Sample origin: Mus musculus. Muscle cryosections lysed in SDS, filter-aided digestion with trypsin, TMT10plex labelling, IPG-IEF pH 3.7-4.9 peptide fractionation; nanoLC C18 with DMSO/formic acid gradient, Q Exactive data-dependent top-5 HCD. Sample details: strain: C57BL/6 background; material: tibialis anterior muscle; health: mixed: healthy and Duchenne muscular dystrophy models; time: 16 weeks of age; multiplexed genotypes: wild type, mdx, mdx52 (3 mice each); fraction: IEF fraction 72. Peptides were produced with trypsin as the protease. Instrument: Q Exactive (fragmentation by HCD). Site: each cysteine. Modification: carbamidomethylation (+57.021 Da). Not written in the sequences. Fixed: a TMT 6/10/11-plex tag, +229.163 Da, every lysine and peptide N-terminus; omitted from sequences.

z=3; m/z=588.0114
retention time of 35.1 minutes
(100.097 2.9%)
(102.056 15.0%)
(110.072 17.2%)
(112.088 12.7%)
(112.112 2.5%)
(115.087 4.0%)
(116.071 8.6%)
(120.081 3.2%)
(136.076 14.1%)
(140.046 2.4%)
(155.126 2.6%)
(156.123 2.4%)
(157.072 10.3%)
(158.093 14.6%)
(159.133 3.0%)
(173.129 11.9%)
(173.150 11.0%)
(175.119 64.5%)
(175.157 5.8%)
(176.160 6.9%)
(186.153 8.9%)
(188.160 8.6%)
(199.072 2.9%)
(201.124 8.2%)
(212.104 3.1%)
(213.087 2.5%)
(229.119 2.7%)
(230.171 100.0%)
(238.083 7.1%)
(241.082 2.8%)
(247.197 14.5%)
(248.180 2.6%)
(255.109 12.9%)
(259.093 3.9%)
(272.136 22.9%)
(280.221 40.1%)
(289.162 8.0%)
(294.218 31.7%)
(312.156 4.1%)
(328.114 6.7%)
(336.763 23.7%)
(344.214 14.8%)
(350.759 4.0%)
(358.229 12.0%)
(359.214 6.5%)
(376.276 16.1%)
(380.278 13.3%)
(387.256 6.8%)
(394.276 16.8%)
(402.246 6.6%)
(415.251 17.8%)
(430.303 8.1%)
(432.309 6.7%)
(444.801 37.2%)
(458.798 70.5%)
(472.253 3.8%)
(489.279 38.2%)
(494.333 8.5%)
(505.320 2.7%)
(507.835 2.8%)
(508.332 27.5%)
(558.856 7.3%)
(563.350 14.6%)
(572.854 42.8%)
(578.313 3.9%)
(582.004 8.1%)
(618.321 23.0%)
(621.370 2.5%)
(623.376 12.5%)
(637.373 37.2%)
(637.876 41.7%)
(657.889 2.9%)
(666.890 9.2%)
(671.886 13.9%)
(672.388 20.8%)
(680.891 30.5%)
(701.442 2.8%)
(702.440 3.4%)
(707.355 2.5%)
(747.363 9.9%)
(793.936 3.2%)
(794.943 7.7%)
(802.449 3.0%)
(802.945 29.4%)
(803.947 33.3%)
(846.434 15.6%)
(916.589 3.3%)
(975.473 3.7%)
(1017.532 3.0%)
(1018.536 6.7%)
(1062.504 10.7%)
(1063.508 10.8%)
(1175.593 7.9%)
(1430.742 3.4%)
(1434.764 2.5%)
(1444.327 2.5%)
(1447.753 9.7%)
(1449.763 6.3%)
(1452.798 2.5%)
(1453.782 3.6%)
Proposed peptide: KLSEVEESINR
Certainty: near certain, 99%
Lower-ranked matches: none
Calculated mass: 1761.0038 Da | Bonds covered: 10 of 10 | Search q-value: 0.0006 | Protein match: COMM domain-containing protein 1 (Commd1, Q8K4M5) | Protein's organism: Mus musculus | Neutral mass: 1761.012 Da | Residues whose order the peaks leave open: none
Peak annotations: y_1+ +R at 175.119 | y_2+ +N at 289.162 | y_3+ +I at 402.246 | y_4+ +S at 489.279 | y_5+ +E at 618.321 | y_6+ +E at 747.363 | y_7+ +V at 846.434 | y_8+ +E at 975.473 | y_9+ +S at 1062.504 | y_10+ +L at 1175.593 | b_1++ +K at 294.218 | b_2++ +L at 350.759 | b_3++ +S at 394.276 | b_4+ +E at 916.589 | b_4++ at 458.798 | b_5++ +V at 508.332 | b_6++ +E at 572.854 | b_7++ +E at 637.373 | b_8++ +S at 680.891 | y_1-NH3+ at 158.093 | y_2-NH3+ at 272.136 | y_4-NH3+ at 472.253 | b_8-H2O++ at 671.886 | precursor-H2O+++ at 582.004 | internal LS-CO at 173.129 | internal LS at 201.124 | internal EV at 229.119 | internal EE-H2O at 241.082 | internal EE at 259.093 | immonium E at 102.056 | immonium R-NH3 at 112.088 | cleaved tag at 230.171 | b_7++ 13C at 637.876 | b_8-H2O++ 13C at 672.388 | y_9+ 13C at 1063.508